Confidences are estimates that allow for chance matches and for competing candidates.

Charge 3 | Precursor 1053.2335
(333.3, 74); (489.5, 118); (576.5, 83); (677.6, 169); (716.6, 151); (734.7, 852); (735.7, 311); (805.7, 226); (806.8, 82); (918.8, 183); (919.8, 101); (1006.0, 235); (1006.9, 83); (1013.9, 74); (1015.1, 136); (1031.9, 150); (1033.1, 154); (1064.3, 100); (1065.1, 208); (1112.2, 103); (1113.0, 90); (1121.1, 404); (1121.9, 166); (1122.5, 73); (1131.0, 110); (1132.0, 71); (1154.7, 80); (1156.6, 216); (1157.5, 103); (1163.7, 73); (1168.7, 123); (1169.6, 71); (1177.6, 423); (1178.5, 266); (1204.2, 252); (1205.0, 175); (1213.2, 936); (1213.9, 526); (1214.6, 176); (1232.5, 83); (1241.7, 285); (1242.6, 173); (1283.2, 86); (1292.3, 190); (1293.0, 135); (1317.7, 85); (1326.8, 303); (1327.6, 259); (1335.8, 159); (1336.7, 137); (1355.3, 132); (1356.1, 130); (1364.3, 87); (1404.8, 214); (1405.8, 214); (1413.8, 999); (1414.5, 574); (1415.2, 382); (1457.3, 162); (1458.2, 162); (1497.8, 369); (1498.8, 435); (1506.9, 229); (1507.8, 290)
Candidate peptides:
* AISSLEGVVDHGLFLDMATAVIIAGTSGVSVK, fairly high
Mods: none; Theoretical neutral mass: 3156.6741 Da; Matched intensity: 14%; Bond coverage: 6 of 31; Measured neutral mass: 3156.679 Da
Ions assigned: 333.3 y3 | 489.5 y5 | 576.5 y6 | 734.7 y8 | 735.7 y8 isotope | 1064.3 b21++ | 1177.6 b23++

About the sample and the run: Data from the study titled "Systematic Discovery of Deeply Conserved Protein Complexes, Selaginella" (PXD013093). Organism: Selaginella moellendorffii. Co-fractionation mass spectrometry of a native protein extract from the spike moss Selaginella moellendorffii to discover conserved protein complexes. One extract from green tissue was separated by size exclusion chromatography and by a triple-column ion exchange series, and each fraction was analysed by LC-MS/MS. Enzymatic digestion was performed using trypsin. Instrument of acquisition: Orbitrap Fusion Lumos. Fragment m/z values are accurate only to about 0.5.